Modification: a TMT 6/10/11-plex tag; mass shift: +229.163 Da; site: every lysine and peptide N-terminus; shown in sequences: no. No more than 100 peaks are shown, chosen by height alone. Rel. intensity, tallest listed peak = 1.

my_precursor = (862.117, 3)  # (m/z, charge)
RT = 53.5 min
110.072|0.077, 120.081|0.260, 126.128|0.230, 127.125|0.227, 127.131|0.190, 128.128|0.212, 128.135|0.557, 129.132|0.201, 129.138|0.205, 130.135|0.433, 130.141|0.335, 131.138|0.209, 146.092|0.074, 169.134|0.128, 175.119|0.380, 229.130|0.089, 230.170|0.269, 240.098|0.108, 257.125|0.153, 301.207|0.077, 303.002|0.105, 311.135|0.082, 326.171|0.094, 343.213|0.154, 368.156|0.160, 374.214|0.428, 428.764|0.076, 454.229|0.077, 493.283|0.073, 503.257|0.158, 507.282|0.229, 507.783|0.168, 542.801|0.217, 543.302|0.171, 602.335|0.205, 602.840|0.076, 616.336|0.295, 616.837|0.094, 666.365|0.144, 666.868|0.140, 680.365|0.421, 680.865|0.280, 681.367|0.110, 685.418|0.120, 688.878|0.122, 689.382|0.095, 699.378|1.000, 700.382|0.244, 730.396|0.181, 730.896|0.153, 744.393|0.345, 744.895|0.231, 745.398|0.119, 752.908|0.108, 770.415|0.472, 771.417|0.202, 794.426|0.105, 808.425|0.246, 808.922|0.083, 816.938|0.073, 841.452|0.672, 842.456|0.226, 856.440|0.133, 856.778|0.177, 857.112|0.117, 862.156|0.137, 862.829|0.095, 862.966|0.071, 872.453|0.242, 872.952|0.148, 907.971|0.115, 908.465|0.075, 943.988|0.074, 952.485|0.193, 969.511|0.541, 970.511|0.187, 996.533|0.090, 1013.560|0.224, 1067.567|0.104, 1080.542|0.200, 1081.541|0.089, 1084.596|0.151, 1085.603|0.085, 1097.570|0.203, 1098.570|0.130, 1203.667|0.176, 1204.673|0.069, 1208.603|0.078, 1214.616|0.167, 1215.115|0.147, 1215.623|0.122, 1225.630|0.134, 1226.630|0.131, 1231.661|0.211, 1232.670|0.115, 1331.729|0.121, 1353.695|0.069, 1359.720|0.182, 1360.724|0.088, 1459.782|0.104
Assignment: ALRDQAEAFQQQQAAPVEGAAR [0.99]
Modified residues: only the fixed ones | Molecular formula: C107[13C]4H179N34[15N]O36 | Share of listed intensity explained: 83% | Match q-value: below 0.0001 | Species: Equus caballus | Precursor neutral mass: 2583.329 Da | Stretches of unproven order: L2-D4, Q5-E7, P16-V17, G19-A21
Annotated peaks: 175.119 is y1 | 374.214 is y4 | 503.257 is y5 | 699.378 is y7 | 770.415 is y8 | 841.452 is y9 | 969.511 is y10 | 1097.570 is y11 | 1225.630 is y12 | 1353.695 is y13 | 301.207 is b1 | 685.418 is b4 | 343.213 is b4++ | 1013.560 is b7 | 507.282 is b7++ | 1084.596 is b8 | 542.801 is b8++ | 1231.661 is b9 | 616.336 is b9++ | 1359.720 is b10 | 680.365 is b10++ | 744.393 is b11++ | 808.425 is b12++ | 872.453 is b13++ | 907.971 is b14++ | 229.130 is y2-NH3 | 952.485 is y10-NH3 | 1080.542 is y11-NH3 | 1208.603 is y12-NH3 | 996.533 is b7-NH3 | 1067.567 is b8-NH3 | 1203.667 is a9 | 1331.729 is a10 | 856.440 is precursor-NH3+++ | 257.125 is int QQ | 326.171 is int PVE | 454.229 is int PVEGA | 120.081 is imm F | 230.170 is tag ion | 126.128 is tag reporter | 127.125 is tag reporter | 127.131 is tag reporter | 128.128 is tag reporter | 128.135 is tag reporter | 129.132 is tag reporter | 129.138 is tag reporter | 130.135 is tag reporter | 130.141 is tag reporter | 131.138 is tag reporter | 507.783 is b7++ 13C | 543.302 is b8++ 13C | 616.837 is b9++ 13C | 680.865 is b10++ 13C | 681.367 is b10++ 13C2 | 700.382 is y7 13C | 744.895 is b11++ 13C | 745.398 is b11++ 13C2 | 771.417 is y8 13C | 808.922 is b12++ 13C | 842.456 is y9 13C | 856.778 is precursor-NH3+++ 13C | 857.112 is precursor-NH3+++ 13C2 | 872.952 is b13++ 13C | 908.465 is b14++ 13C | 970.511 is y10 13C | 1081.541 is y11-NH3 13C | 1085.603 is b8 13C | 1098.570 is y11 13C | 1204.673 is a9 13C | 1226.630 is y12 13C | 1232.670 is b9 13C | 1360.724 is b10 13C

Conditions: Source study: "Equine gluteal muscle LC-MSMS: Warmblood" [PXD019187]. The sample was obtained from Equus caballus. Sample conditions: strain: Warmblood; material: gluteus medius muscle; mixed groups: myofibrillar myopathy and control horses in one TMT10 set; extract: RIPA buffer protein extract, tryptic peptides. Protein digestion was performed with trypsin. The measurements were made on Q Exactive HF.